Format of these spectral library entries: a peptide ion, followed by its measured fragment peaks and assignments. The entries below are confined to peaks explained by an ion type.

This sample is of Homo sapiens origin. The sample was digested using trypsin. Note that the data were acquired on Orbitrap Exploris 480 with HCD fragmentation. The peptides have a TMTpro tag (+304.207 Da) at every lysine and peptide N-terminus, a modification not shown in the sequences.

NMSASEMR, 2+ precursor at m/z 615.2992
112.087 22 imm(R-NH3)
157.109 7 y1-H2O
158.093 26 y1-NH3
175.119 100 y1
289.133 13 y2-NH3
305.214 16 intact tag
306.160 47 y2
419.258 11 b1
550.298 8 b2
637.333 6 b3
680.370 5 a4
708.368 7 b4
795.400 8 b5
811.345 7 y7
How sure: firm

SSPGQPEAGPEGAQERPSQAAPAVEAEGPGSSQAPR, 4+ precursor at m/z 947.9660
141.103 15 internal AP-CO
155.082 10 internal PG
169.097 34 internal AP
175.119 13 y1
199.108 19 internal PE-CO
201.087 8 internal EA
227.103 39 internal PE
255.145 9 y2-NH3
268.166 15 internal PAV
272.172 21 y2
283.140 9 internal PGQ
284.124 8 internal GPE
298.140 12 internal PEA
305.215 6 intact tag
343.209 14 y3
355.161 8 internal QPE
392.246 26 b1
397.209 10 internal PAVE
400.206 15 y8^2+
428.717 8 y9^2+
461.268 7 b2-H2O
479.279 47 b2
558.299 17 y5
633.353 15 b4
645.332 13 y6
702.354 21 y7
733.415 26 a5
761.411 100 b5
799.405 47 y8
856.427 74 y9
985.466 27 y10
987.507 11 b7
1056.506 15 y11
1098.543 7 b9-NH3
1115.565 13 b9
1169.075 14 b21^2+
1185.550 19 y12
1284.620 7 y13
1337.651 12 y27^2+
1366.154 8 y28^2+
1366.661 17 y28^2+ isotope
1401.676 7 y29^2+
1452.712 14 y15
How sure: firm

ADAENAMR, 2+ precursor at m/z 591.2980
112.087 31 imm(R-NH3)
157.109 11 y1-H2O
158.093 33 y1-NH3
175.119 100 y1
289.133 15 y2-NH3
297.120 6 internal AEN-H2O
305.215 19 intact tag
306.159 10 y2
315.131 6 internal AEN
377.197 12 y3
474.214 18 y4-NH3
491.241 30 y4
491.278 19 b2
562.316 16 b3
691.318 71 y6
691.360 13 b4
805.402 12 b5
806.345 7 y7
876.438 6 b6
How sure: firm